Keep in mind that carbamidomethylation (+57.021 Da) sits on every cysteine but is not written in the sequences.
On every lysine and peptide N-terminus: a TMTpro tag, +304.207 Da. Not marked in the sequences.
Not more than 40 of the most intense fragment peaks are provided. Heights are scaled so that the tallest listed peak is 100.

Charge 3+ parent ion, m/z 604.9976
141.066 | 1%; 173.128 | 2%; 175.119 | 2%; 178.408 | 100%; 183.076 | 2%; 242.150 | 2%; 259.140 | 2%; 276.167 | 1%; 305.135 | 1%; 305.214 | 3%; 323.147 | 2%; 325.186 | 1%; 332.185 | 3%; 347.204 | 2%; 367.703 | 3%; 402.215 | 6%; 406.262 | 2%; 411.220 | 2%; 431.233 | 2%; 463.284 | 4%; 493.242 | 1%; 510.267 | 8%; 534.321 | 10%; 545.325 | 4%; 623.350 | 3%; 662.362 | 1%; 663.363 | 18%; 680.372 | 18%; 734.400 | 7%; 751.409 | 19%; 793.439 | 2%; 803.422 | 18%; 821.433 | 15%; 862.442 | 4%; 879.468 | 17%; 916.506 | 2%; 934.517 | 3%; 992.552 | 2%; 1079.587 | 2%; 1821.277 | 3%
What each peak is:
175.119,y1
276.167,y2
347.204,y3
510.267,y4
623.350,y5
680.372,y6
751.409,y7
879.468,y8
992.552,y9
1079.587,y10
406.262,b1
463.284,b2
534.321,b3
663.363,b4
734.400,b5
821.433,b6
934.517,b7
259.140,y2-NH3
493.242,y4-NH3
662.362,y6-H2O
862.442,y8-NH3
431.233,y8-H2O++
803.422,b6-H2O
916.506,b7-H2O
793.439,a6
242.150,internal-IQ
305.214,tag ion
Proposed peptide: TGAEASIQAGIYATR, confident, 99%
Elemental formula: C72[13C]7H130N20[15N]2O26 | Mass error: +0.4 ppm | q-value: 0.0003 | Species: Homo sapiens | Order not fixed by the main ion series: none

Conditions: Species of origin: Homo sapiens. Conditions of this sample: strain: HCT116; material: cell lysate; extract: soluble fraction after 48-58 °C heat gradient; multiplexed treatments: water control, O-acetyl-ADP-ribose, ADP-ribose, nicotinamide, NAD, AMP (1 mM each). Proteins were proteolysed with trypsin. Measured on Orbitrap Fusion Lumos (HCD).